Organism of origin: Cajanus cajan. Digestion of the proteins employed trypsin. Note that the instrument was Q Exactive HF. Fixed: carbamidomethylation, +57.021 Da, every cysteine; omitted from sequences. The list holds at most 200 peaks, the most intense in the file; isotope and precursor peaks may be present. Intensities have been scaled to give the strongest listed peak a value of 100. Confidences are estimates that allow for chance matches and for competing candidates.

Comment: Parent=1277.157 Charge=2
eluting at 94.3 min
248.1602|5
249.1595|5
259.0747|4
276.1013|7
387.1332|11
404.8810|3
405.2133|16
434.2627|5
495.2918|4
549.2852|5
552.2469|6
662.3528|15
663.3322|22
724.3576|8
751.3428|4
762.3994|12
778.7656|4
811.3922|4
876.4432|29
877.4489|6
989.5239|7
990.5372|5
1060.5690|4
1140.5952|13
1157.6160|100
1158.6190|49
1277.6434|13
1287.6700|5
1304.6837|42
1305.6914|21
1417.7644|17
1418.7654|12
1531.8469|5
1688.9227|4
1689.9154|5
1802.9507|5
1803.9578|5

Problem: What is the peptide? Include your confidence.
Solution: LYQM[+15.9949]QANGTLLFPAINVNDSVTK - 99%

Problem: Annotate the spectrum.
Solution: 248.1602: y2 | 434.2627: y4 | 549.2852: y5 | 663.3322: y6 | 762.3994: y7 | 876.4432: y8 | 989.5239: y9 | 1060.5690: y10 | 1157.6160: y11 | 1304.6837: y12 | 1417.7644: y13 | 1688.9227: y16 | 1802.9507: y17 | 405.2133: b3 | 552.2469: b4 | 751.3428: b6 | 1140.5952: y11-NH3 | 1287.6700: y12-NH3 | 249.1595: a2 | 276.1013: int(QM[+15.9949]) | 495.2918: int(PAINV) | 877.4489: y8 13C | 1158.6190: y11 13C | 1305.6914: y12 13C | 1418.7654: y13 13C | 1689.9154: y16 13C | 1803.9578: y17 13C

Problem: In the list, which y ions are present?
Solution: y2, y4, y5, y6, y7, y8, y9, y10, y11, y12, y13, y16 and y17.

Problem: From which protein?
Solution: adenosylhomocysteinase (KK1_001071, A0A151SJG3), residues 219 to 241.